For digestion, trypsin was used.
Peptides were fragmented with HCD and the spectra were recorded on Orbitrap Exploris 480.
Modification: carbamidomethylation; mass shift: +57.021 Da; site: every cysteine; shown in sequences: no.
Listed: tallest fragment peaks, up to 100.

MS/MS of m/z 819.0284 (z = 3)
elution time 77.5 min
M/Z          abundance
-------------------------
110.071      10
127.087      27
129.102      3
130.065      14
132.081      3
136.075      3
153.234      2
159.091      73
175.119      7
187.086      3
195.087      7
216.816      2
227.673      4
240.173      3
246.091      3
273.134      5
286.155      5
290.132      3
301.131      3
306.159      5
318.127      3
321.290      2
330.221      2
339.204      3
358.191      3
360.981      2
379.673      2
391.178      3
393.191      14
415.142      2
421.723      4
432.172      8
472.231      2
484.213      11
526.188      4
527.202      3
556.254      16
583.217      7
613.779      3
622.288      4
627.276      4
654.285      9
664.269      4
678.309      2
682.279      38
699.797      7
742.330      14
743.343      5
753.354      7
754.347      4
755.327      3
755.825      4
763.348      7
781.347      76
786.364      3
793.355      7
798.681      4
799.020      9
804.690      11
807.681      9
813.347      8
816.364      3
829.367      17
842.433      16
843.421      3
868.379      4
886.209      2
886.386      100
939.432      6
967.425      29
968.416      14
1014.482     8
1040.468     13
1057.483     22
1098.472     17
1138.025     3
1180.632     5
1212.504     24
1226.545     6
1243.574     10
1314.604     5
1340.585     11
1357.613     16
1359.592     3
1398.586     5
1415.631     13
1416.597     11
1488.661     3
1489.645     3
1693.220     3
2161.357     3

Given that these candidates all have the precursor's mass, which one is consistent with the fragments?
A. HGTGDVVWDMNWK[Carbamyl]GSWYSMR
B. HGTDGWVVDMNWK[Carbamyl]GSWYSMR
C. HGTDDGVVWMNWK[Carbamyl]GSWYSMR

Option C. Matches among the b and y ions: 19 for A, 19 for B and 24 for C.

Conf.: 0.90
Fragment matches: 175.12: y1; 306.16: y2; 393.19: y3; 556.25: y4; 742.33: y5; 829.37: y6; 886.39: y7; 1057.48: y8; 1243.57: y9; 622.29: y9++; 1357.61: y10; 1488.66: y11; 195.09: b2; 526.19: b5; 583.22: b6; 682.28: b7; 781.35: b8; 391.18: b8++; 967.43: b9; 484.21: b9++; 1098.47: b10; 1212.50: b11; 1398.59: b12; 699.80: b12++; 868.38: y7-H2O; 1040.47: y8-NH3; 1226.55: y9-NH3; 613.78: y9-NH3++; 1340.59: y10-NH3; 664.27: b7-H2O; 654.29: a7; 753.35: a8; 939.43: a9; 813.35: precursor-NH3+++; 246.09: int MN; 273.13: int NW-CO; 286.16: int VW; 290.13: int WM-CO; 301.13: int NW; 318.13: int WM; 432.17: int WMN; 472.23: int NWK[Carbamyl]; 110.07: imm H; 136.08: imm Y; 159.09: imm W